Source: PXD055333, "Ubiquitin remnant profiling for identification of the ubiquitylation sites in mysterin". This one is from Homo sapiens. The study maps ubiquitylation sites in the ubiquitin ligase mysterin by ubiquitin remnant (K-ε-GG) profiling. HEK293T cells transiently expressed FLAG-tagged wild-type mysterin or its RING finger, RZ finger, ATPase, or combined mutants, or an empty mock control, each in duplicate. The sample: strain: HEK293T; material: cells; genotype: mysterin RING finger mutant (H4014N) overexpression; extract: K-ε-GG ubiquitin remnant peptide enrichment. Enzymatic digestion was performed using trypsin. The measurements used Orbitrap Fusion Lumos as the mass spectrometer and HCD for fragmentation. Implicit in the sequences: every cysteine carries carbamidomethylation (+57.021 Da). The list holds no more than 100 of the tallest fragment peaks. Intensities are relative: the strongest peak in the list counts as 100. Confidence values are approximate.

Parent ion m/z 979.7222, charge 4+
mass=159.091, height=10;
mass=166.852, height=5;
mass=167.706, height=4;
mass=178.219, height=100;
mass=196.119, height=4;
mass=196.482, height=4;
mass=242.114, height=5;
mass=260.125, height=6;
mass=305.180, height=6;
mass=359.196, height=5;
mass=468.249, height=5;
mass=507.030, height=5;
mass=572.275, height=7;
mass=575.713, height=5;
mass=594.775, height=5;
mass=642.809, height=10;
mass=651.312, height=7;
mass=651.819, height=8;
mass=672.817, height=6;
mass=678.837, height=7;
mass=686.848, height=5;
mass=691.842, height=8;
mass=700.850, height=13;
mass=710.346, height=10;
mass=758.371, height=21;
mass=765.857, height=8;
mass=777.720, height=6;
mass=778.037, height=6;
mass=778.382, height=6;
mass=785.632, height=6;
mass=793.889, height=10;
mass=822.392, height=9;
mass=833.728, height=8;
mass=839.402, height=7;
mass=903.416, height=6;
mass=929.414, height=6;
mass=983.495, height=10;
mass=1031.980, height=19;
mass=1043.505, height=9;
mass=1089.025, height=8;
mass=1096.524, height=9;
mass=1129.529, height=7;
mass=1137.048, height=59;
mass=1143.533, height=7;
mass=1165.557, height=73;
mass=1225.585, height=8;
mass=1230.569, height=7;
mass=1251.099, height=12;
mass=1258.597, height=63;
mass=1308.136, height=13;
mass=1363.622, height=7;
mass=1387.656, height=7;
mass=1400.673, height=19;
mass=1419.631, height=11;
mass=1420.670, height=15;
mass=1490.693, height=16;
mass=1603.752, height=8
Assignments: 305.180 [y3+]; 468.249 [y4+]; 710.346 [y6+]; 1096.524 [y10+]; 1225.585 [y11+]; 1419.631 [y13+]; 1490.693 [y14+]; 1603.752 [y15+]; 1031.980 [y19++]; 1137.048 [y21++]; 758.371 [y21+++]; 1165.557 [y22++]; 1258.597 [y23++]; 839.402 [y23+++]; 1308.136 [y24++]; 929.414 [b7+]; 1143.533 [b9+]; 572.275 [b9++]; 1230.569 [b10+]; 651.312 [b11++]; 1400.673 [b12+]; 700.850 [b12++]; 793.889 [b13++]; 822.392 [b14++]; 672.817 [y12-H2O++]; 642.809 [b11-NH3++]; 691.842 [b12-H2O++]; 242.114 [int(TSA-H2O)]; 260.125 [int(TSA)]; 159.091 [immonium W]; 651.819 [b11++ M+1]
Interpretation: IPCNDSK(+114.04)ITSAVWGPLGECIIAGHESGELNQYSAK
Estimated confidence: 0.90
Modifications: a diglycine remnant of ubiquitin on K7; Precursor error: +0.8 ppm; Backbone bonds with an ion: 16 of 34; Residues whose order the peaks leave open: I1-K7, I8-T9, P15-L16, G17-I20, G23-H24, S26-L29, N30-Q31, S33-K35